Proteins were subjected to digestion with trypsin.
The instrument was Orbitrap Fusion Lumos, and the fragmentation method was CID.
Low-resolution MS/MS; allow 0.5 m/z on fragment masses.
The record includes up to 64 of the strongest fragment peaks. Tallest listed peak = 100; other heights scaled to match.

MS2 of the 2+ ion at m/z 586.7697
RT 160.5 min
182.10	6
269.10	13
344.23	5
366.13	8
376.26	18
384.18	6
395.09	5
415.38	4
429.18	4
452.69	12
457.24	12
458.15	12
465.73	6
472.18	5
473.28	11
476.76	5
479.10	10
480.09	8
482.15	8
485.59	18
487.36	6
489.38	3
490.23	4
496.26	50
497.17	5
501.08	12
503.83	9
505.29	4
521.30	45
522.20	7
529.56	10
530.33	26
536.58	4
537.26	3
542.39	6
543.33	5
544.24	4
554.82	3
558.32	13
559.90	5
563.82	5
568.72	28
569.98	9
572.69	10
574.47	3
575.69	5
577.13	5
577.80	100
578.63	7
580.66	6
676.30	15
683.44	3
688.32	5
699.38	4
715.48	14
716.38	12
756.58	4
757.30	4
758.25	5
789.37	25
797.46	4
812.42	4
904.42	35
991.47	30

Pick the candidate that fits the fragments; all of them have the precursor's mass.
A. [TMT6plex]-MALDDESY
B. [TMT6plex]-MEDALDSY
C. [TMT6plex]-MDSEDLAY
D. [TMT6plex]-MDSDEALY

(B)

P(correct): 99%
Peak identities: y1 at 182.10, y2 at 269.10, y3-H2O at 366.13, y3 at 384.18, b2-H2O at 472.18, b2 at 490.23, precursor-H2O²⁺ at 577.80, b4 at 676.30, b5 at 789.37, y7 at 812.42, b6 at 904.42, b7 at 991.47